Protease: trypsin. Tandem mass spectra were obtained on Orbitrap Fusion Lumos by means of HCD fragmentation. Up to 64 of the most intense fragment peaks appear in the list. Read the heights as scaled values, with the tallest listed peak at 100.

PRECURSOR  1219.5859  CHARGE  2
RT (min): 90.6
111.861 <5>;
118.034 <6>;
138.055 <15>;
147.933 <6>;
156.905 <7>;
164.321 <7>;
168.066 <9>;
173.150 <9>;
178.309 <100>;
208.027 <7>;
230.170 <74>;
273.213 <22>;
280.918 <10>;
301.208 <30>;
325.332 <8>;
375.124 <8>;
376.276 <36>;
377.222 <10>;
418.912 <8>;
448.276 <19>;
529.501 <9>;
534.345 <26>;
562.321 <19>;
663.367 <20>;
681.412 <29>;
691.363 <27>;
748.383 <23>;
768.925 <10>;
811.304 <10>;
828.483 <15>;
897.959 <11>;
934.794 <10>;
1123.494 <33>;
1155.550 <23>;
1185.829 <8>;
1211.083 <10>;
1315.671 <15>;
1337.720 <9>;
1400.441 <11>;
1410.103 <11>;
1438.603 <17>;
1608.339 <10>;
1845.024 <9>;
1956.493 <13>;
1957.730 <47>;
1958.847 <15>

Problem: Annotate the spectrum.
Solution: cleaved tag 230.170, a1 273.213, b1 301.208, y1 376.276, b2 448.276, y3 534.345, b3 562.321, a4 663.367, y4 681.412, b4 691.363, b5 748.383, y5 828.483, b8 1123.494, y10 1315.671, b11 1438.603

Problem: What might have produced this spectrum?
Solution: [+229.1629]-AFNEGMEDGEETAFFGTK[+229.1629]
Match probability: 0.99

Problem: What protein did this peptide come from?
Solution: 1-aminocyclopropane-1-carboxylate oxidase 5 (At1g77330, Q0WPW4), residues 144 to 161; the same sequence is also encoded elsewhere (other genes: 1).